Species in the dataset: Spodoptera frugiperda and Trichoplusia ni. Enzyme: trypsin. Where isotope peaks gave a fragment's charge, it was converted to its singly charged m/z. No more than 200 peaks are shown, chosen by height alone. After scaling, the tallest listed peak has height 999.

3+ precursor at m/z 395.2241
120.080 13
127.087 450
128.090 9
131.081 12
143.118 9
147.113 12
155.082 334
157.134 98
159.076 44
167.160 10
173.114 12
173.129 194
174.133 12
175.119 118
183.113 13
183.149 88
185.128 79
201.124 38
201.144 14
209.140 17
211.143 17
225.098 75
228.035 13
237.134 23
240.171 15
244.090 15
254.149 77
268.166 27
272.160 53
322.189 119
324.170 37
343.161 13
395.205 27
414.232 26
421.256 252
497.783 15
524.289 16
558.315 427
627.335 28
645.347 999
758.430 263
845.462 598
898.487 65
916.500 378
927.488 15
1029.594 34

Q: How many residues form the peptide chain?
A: Number of residues: 11.

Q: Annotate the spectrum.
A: [(120.080, "imm F"), (127.087, "a_2"), (128.090, "a_2 isotope"), (131.081, "internal AS-CO"), (155.082, "b_2"), (157.134, "internal LA-CO"), (159.076, "internal AS"), (173.129, "internal SI-CO"), (174.133, "internal SI-CO isotope"), (175.119, "y_1"), (183.113, "internal SI-H2O"), (183.149, "internal PL-CO"), (185.128, "internal LA"), (201.124, "internal SI"), (209.140, "internal HV-CO"), (211.143, "internal PL"), (225.098, "internal SH"), (237.134, "internal HV"), (240.171, "a_3"), (254.149, "internal LAS-H2O"), (268.166, "b_3"), (272.160, "internal LAS"), (322.189, "y_2"), (414.232, "y_7-H2O²⁺"), (421.256, "y_3"), (558.315, "y_4"), (627.335, "y_5-H2O"), (645.347, "y_5"), (758.430, "y_6"), (845.462, "y_7"), (898.487, "y_8-H2O"), (916.500, "y_8")]

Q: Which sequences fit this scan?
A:
1. GPLASISHVFR | 99%